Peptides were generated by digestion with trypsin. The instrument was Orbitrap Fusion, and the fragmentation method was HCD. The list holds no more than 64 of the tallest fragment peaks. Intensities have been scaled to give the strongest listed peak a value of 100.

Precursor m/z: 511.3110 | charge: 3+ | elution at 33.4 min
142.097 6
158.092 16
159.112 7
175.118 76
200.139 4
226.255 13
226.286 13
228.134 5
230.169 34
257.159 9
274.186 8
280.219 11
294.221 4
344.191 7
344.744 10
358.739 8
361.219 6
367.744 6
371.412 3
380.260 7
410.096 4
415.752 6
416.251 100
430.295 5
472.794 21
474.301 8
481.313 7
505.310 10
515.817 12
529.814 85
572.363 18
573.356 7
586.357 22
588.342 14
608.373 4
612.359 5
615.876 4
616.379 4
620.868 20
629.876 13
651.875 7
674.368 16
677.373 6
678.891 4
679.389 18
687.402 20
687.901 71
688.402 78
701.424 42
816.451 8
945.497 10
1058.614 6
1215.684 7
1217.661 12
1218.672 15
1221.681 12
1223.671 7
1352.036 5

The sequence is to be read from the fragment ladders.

The neutral mass of the precursor (m/z 511.3110, 3+) is 1530.911 Da.

Beginning at water plus a proton (19.018), read the y ions from the C-terminus:
y1 175.118: +156.100 = R
y2 274.186: +99.068 = V
y3 361.219: +87.033 = S
y4 474.301: +113.082 = L/I
y5 588.342: +114.041 = N
y6 701.424: +113.082 = L/I
y7 816.451: +115.027 = D
y8 945.497: +129.046 = E
MH+ exceeds the last y ion by 586.42, corresponding to K(+229.16) with the terminal +229.16

The peptide (+229.16)-K(+229.16)EDINLSVR is the match, with a theoretical mass of 1530.914 Da. Telling L from I takes more than these masses.

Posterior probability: 99%
Fragment annotation: 175.118: y1, 274.186: y2, 361.219: y3, 474.301: y4, 588.342: y5, 701.424: y6, 816.451: y7, 945.497: y8, 294.221: b1^2, 358.739: b2^2, 416.251: b3^2, 472.794: b4^2, 1058.614: b5, 529.814: b5^2, 586.357: b6^2, 629.876: b7^2, 158.092: y1-NH3, 257.159: y2-NH3, 344.191: y3-NH3, 620.868: b7-H2O^2, 505.310: precursor-H2O^3, 200.139: IN-CO internal, 228.134: IN internal, 230.169: tag ion